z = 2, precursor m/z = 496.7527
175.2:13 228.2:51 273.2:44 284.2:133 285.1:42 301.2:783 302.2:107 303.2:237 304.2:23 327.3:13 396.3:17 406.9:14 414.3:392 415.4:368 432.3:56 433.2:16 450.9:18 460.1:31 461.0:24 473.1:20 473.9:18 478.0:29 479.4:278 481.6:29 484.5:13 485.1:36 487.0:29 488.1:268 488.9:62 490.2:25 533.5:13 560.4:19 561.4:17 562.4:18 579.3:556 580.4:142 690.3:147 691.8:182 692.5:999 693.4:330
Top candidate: YHIFEQR
Confidence in the match: 99%
Could also be: none in contention
Precursor mass error: +3.3 ppm; Bonds covered: 5 of 6; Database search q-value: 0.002; Observed mass: 991.491 Da; Residues the ladder does not order: Y1-H2
What each peak is:
y(1) 175.2
a(2) 273.2
b(2)-NH3 284.2
b(2) 301.2
y(2) 303.2
b(3) 414.3
y(3) 432.3
y(3)+i 433.2
precursor-H2O^2 488.1
y(4) 579.3
y(4)+i 580.4
b(5) 690.3
y(5) 692.5
y(5)+i 693.4

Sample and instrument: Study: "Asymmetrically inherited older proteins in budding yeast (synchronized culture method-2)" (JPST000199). The material is from Saccharomyces cerevisiae. The sample: run type: fraction series; material: mother cells; time: one synchronized cell cycle from virgin G1 cells; fraction: 14. The digest was prepared with trypsin. Instrument for these spectra: LTQ Orbitrap. Fragment m/z values are accurate only to about 0.5.